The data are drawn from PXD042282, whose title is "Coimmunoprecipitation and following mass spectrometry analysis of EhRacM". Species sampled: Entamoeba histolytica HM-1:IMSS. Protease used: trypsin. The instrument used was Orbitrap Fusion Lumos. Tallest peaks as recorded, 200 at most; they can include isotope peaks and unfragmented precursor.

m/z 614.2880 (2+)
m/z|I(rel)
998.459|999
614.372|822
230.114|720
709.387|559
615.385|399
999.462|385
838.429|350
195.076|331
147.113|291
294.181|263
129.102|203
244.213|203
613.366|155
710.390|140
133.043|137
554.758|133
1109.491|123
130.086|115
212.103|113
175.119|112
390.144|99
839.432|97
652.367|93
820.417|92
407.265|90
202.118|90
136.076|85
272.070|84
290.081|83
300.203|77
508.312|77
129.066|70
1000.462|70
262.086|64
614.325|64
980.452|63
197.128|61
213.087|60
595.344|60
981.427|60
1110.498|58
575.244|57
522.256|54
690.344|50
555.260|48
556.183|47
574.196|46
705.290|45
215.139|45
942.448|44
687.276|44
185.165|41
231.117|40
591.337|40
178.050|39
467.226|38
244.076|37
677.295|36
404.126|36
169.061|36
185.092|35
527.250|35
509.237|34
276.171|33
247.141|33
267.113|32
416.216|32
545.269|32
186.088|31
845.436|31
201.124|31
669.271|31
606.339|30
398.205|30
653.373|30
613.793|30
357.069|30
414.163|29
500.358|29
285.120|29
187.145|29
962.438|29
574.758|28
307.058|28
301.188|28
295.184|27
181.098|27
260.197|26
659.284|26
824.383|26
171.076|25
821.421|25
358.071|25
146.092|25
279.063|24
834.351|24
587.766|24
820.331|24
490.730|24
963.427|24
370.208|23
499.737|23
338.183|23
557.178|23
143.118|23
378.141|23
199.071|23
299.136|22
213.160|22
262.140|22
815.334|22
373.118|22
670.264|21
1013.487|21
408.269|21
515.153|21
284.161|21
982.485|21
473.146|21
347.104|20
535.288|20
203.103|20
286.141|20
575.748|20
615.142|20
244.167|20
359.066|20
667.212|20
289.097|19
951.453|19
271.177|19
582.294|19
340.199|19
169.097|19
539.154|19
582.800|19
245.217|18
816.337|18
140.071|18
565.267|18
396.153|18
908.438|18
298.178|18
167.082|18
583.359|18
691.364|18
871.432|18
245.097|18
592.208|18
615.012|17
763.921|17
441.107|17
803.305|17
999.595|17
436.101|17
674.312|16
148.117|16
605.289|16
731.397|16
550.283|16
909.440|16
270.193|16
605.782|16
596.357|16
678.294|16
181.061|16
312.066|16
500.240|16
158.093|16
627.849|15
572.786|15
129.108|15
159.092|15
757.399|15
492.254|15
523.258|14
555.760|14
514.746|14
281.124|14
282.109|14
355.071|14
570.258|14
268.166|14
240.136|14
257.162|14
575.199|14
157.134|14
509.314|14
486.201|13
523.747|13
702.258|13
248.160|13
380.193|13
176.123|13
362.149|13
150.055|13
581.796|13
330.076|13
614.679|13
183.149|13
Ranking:
#1 TQC[+57.0215]EGGSTLFK | secure, 99%
Elemental formula: C51H82N14O19S; Calculated monoisotopic mass: 1226.5601 Da; Backbone bonds with an ion: 9 of 10; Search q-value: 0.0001; Protein's organism: Entamoeba histolytica; Precursor neutral mass: 1226.561 Da
Matched peaks: y1-H2O at 129.102, y1-NH3 at 130.086, immonium C(cam) at 133.043, y1 at 147.113, y1 13C at 148.117, int TL-CO at 187.145, int TL-H2O at 197.128, a2 at 202.118, b2-H2O at 212.103, b2-NH3 at 213.087, int TL at 215.139, b2 at 230.114, b2 13C at 231.117, int C[+57.0215]E-CO at 262.086, int C[+57.0215]E-H2O at 272.070, y2-H2O at 276.171, int QC[+57.0215] at 289.097, int C[+57.0215]E at 290.081, y2 at 294.181, y2 13C at 295.184, y5++ at 298.178, int C[+57.0215]EG at 347.104, a3 at 362.149, b3-NH3 at 373.118, b3 at 390.144, int C[+57.0215]EGG at 404.126, y3 at 407.265, y3 13C at 408.269, y9-H2O++ at 490.730, y9++ at 499.737, y9++ 13C at 500.240, y4 at 508.312, y4 13C at 509.314, y10-H2O++ at 554.758, y10-H2O++ 13C at 555.260, y10-H2O++ 13C2 at 555.760, y5 at 595.344, y6 at 652.367, y6 13C at 653.373, b7-H2O at 702.258, y7 at 709.387, y7 13C at 710.390, b8-H2O at 803.305, y8-H2O at 820.417, y8-H2O 13C at 821.421, y8 at 838.429, y8 13C at 839.432, y9-H2O at 980.452, y9-NH3 at 981.427, y9 at 998.459, y9 13C at 999.462, y9 13C2 at 1000.462, y10-NH3 at 1109.491, y10-NH3 13C at 1110.498